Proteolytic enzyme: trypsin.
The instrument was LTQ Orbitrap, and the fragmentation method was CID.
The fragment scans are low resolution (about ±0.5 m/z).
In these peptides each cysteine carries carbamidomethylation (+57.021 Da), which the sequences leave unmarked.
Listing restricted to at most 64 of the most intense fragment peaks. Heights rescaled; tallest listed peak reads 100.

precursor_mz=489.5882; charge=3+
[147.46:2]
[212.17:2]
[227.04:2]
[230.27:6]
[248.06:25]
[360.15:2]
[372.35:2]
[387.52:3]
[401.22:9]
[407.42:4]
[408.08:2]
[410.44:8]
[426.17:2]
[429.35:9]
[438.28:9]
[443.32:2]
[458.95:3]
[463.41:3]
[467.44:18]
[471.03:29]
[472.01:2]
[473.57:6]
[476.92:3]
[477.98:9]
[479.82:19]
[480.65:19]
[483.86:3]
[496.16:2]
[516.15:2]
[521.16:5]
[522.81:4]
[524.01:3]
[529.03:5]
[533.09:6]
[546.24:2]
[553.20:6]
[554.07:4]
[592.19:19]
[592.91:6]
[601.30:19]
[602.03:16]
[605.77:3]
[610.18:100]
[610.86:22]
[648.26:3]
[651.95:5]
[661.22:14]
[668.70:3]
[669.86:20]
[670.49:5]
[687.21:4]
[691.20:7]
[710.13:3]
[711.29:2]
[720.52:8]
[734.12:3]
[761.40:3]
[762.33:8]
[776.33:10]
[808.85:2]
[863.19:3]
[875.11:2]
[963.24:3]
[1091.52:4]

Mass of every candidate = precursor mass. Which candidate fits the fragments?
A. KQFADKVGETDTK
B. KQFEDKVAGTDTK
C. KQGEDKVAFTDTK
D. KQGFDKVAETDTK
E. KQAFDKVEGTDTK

B, peptide KQFEDKVAGTDTK. The number of matched b and y ions is 9 for A, 18 for B, 9 for C, 8 for D and 10 for E.

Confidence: very high
Peak annotations: 248.06 -> y2; 521.16 -> y5; 592.19 -> y6; 691.20 -> y7; 410.44 -> y8++; 467.44 -> y9++; 605.77 -> y11++; 669.86 -> y12++; 533.09 -> b4; 648.26 -> b5; 776.33 -> b6; 438.28 -> b7++; 473.57 -> b8++; 610.18 -> b11++; 516.15 -> b4-NH3; 429.35 -> b7-H2O++; 601.30 -> b11-H2O++; 401.22 -> y8-H2O++ or b11-H2O+++